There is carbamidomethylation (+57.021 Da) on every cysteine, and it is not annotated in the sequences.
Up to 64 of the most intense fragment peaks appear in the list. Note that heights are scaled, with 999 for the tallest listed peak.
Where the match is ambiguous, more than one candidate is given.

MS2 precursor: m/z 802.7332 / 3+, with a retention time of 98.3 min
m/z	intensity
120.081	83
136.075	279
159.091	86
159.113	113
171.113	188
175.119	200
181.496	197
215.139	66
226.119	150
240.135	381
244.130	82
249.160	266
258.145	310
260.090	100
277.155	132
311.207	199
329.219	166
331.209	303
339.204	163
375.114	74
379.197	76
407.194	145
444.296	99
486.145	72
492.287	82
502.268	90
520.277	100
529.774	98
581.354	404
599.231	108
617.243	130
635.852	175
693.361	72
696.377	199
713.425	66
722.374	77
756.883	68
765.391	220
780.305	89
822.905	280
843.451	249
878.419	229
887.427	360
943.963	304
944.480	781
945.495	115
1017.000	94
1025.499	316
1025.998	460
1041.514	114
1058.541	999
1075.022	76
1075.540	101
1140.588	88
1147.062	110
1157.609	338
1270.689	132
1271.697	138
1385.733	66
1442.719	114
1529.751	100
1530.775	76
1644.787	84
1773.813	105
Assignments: 120.08 immonium F; 136.08 immonium Y; 171.11 b2+; 175.12 y1+; 226.12 GSV-H2O internal; 240.14 b3-H2O+; 244.13 GSV internal; 249.16 YI-CO internal; 258.15 b3+; 260.09 DSG internal; 277.16 YI internal; 331.21 y3+; 339.20 b4-H2O+; 375.11 DSGD internal; 407.19 GSVY internal; 444.30 y4+; 502.27 b5-H2O+; 520.28 b5+; 529.77 y9++; 581.35 y5+; 635.85 y11++; 693.36 y12++; 696.38 y6+; 756.88 y14-NH3++; 765.39 y14++; 822.91 y15++; 843.45 y7+; 878.42 y16-H2O++; 887.43 y16++; 943.96 y17++; 944.48 y8+; 1017.00 y18-NH3++; 1025.50 y18++; 1026.00 y18++ 13C; 1041.51 y9-NH3+; 1058.54 y9+; 1075.02 y19++; 1140.59 y10-NH3+; 1147.06 y21++; 1157.61 y10+; 1270.69 y11+; 1271.70 y11+ 13C; 1385.73 y12+; 1442.72 y13+; 1529.75 y14+; 1644.79 y15+; 1773.81 y16+
Potential peptides:
* IGSVYIEDSGDLVNTFDHLGVR, probability 0.99
Calculated mass: 2405.1863 Da
Precursor error: -3.5 ppm
Matched intensity: 84%
Backbone bonds with an ion: 20 of 21
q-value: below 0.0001
Protein match: EF hand domain-containing protein (TGME49_216620, A0A125YJZ8)
Taxon: Toxoplasma gondii
Measured neutral mass: 2405.178 Da
Order not fixed by the main ion series: G20-V21

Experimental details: The sample is from Toxoplasma gondii ME49. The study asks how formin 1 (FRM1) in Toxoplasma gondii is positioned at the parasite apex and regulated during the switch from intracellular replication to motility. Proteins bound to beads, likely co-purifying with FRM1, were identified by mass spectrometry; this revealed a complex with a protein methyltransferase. Proteins were cut into peptides with trypsin. These spectra were measured on Orbitrap Eclipse.